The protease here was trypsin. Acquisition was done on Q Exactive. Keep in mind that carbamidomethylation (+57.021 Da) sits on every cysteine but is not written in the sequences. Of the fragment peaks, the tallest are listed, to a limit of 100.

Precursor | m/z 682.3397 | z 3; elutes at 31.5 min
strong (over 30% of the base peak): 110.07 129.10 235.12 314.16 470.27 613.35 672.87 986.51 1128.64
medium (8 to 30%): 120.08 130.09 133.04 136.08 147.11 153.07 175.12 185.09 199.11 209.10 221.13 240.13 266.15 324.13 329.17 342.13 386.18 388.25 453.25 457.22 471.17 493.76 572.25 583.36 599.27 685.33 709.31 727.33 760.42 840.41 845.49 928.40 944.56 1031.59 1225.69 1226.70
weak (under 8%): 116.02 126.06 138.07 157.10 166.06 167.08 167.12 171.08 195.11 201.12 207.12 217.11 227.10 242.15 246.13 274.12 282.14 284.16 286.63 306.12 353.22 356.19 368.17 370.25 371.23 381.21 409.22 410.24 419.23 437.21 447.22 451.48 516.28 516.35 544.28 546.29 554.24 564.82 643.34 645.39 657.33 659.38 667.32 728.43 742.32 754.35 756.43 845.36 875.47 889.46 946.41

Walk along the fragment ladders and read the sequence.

With a charge of 3+, the precursor at m/z 682.3397 amounts to 2043.997 Da as a neutral molecule.

y ions, from the C-terminus, starting at water plus a proton (19.018):
y1 147.11: +128.09 = K
y3 388.25: +241.14 = perhaps L/I + Q (order unknown)
y4 516.35: +128.10 = K
y5 645.39: +129.04 = E
y6 760.42: +115.03 = D
y7 889.46: +129.04 = E
y8 986.51: +97.05 = P
What remains between the final y ion and the whole peptide (MH+)? 1058.49 = an unresolved gap

b-ion series, N-terminus onward, starting at 1.007 (a proton):
b? 386.18: +385.17 = an unresolved gap
b? 457.22: +71.04 = A
b? 572.25: +115.03 = D
b? 685.33: +113.08 = L/I
b? 845.36: +160.03 = C(+57.02)
b? 946.41: +101.05 = T

Joining the ladders at b 946.41 and y 986.51: 113.09 = L/I

Combined: {385.17}ADLCTLPEDEK{241.14}K. These steps give only the mass of each gap. Read L as L or I.

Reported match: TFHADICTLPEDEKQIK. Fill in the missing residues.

- TFH: calculated 385.175, observed 385.17
- QI: calculated 241.143, observed 241.14
The peptide's calculated mass is 2043.994 Da.

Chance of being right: 99%
Fragment assignments:
mz,ion
147.11,y1+
388.25,y3+
516.35,y4+
645.39,y5+
760.42,y6+
889.46,y7+
986.51,y8+
493.76,y8++
386.18,b3+
457.22,b4+
572.25,b5+
286.63,b5++
685.33,b6+
845.36,b7+
946.41,b8+
129.10,y1-H2O+
130.09,y1-NH3+
370.25,y3-H2O+
371.23,y3-NH3+
368.17,b3-H2O+
554.24,b5-H2O+
667.32,b6-H2O+
928.40,b8-H2O+
221.13,a2+
657.33,a6+
324.13,internal HAD
342.13,internal PED
437.21,internal HADI
471.17,internal PEDE
599.27,internal PEDEK
727.33,internal PEDEKQ
110.07,imm. H
120.08,imm. F
133.04,imm. C(cam)